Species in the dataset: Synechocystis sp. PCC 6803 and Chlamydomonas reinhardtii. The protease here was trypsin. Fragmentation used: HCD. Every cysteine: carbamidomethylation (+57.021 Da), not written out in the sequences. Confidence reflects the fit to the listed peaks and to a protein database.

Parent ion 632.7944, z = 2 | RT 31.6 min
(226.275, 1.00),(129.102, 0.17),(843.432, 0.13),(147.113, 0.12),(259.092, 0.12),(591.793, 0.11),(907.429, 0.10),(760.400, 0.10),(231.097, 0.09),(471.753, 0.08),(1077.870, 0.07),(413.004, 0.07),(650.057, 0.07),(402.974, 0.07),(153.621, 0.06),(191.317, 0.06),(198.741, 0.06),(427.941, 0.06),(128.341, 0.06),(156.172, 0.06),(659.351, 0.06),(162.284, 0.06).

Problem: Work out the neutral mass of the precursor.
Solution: Neutral mass = 2 × (m/z − 1.00728) = 1263.574 Da.

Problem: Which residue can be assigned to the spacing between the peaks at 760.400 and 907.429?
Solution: Observed difference: 147.029. Matching residue: methionine (M) with oxidation. Residue mass: 147.035.

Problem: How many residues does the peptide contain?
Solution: Length: 10 residues.

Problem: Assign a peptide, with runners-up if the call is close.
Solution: EEVM[Oxidation]THFVEK [99%]

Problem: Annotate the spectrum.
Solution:
y1-18 129.102
y1 147.113
a2 231.097
b2 259.092
y5 659.351
y6 760.400
y7-64 843.432
y7 907.429

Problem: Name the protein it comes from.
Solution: Aminotransferase class I/classII large domain-containing protein (CHLRE_10g451950v5, A8HZZ4, Chlamydomonas reinhardtii), residues 499 to 508.